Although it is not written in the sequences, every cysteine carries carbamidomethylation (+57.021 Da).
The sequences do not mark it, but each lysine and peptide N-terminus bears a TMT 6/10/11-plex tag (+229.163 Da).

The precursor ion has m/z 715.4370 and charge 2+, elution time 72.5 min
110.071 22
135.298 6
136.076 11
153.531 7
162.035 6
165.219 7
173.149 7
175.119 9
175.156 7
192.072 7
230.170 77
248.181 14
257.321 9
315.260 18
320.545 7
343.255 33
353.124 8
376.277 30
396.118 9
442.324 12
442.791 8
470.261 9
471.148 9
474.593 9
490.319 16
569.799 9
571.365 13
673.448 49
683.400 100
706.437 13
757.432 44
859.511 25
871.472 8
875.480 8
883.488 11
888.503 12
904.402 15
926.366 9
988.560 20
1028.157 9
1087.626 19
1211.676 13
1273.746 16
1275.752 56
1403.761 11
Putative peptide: IVEGEPSLK
Reliability: high, 99%
Modified residues: only the fixed ones; Calculated mass: 1428.8594 Da; Precursor error: +0.0 ppm; Matched intensity: 43%; Precursor neutral mass: 1428.859 Da
Marked peaks: 376.277: y1, 673.448: y4, 859.511: y6, 988.560: y7, 1087.626: y8, 343.255: b1, 442.324: b2, 571.365: b3, 757.432: b5, 315.260: a1, 706.437: p-H2O²⁺, 230.170: intact tag

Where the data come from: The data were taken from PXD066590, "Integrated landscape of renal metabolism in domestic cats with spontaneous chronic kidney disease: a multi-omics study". Derived from Felis catus. Recorded for this sample: material: kidney medulla. The digestion used trypsin. MS instrument: Orbitrap Fusion Lumos.